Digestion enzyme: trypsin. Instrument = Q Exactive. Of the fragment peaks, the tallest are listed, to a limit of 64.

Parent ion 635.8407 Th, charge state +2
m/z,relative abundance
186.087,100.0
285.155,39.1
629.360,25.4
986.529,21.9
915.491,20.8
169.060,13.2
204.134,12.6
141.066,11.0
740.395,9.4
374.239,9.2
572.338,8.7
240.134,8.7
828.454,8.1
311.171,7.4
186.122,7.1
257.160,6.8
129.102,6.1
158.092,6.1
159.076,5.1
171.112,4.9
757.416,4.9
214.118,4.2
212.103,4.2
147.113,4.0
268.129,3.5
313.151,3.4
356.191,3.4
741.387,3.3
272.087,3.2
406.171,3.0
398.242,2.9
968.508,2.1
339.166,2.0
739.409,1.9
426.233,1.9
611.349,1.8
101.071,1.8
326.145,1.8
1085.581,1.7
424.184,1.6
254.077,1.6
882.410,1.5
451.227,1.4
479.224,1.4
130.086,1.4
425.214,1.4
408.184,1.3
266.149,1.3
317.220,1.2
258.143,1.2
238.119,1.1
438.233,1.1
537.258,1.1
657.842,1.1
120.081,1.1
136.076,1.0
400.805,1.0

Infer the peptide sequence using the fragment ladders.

Precursor: m/z 635.8407; charge: 2+; neutral mass: 1269.667 Da.

y ions: C-terminus first, starting mass water plus a proton (19.018):
y1 147.113: +128.095 = K
y2 204.134: +57.021 = G
y3 317.220: +113.086 = L/I
y4 374.239: +57.019 = G
y6 572.338: +198.099 = perhaps P + T (order unknown)
y7 629.360: +57.022 = G
y8 757.416: +128.056 = Q
y9 828.454: +71.038 = A
y10 915.491: +87.037 = S
y11 986.529: +71.038 = A
y12 1085.581: +99.052 = V
From the last y ion to the intact peptide (MH+): 185.09 = perhaps A + N, or G + Q (order unknown)

b ladder, starting at 1.007 for a proton, read from the N-terminus:
b2 186.087: +185.080 = perhaps A + N, or G + Q (order unknown)
b3 285.155: +99.068 = V
b4 356.191: +71.036 = A

These singly charged ions give only part of the sequence: [185.080 Da]VASAQG[198.099 Da]GLGK. Read L as L or I.

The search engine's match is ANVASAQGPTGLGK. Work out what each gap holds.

185.080 Da is AN, whose residues add up to 185.080.
198.099 Da is PT, whose residues add up to 198.100.
Whole peptide: calculated 1269.668 Da, measured 1269.667.

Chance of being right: 99%
Identified fragments: 101.071 [imm(Q)] | 129.102 [y1-H2O] | 130.086 [y1-NH3] | 141.066 [internal-AS-H2O] | 147.113 [y1] | 158.092 [a2] | 159.076 [internal-AS] | 169.060 [b2-NH3] | 171.112 [internal-VA] | 186.087 [b2] | 186.122 [y2-H2O] | 204.134 [y2] | 214.118 [internal-NV] | 240.134 [internal-VAS-H2O] | 257.160 [a3] | 258.143 [internal-VAS] | 268.129 [b3-NH3] | 285.155 [b3] | 313.151 [internal-GPTG] | 317.220 [y3] | 339.166 [b4-NH3] | 356.191 [b4] | 374.239 [y4] | 425.214 [b5-H2O] | 426.233 [internal-PTGLG] | 572.338 [y6] | 611.349 [y7-H2O] | 629.360 [y7] | 739.409 [y8-H2O] | 740.395 [y8-NH3] | 757.416 [y8] | 828.454 [y9] | 915.491 [y10] | 968.508 [y11-H2O] | 986.529 [y11] | 1085.581 [y12]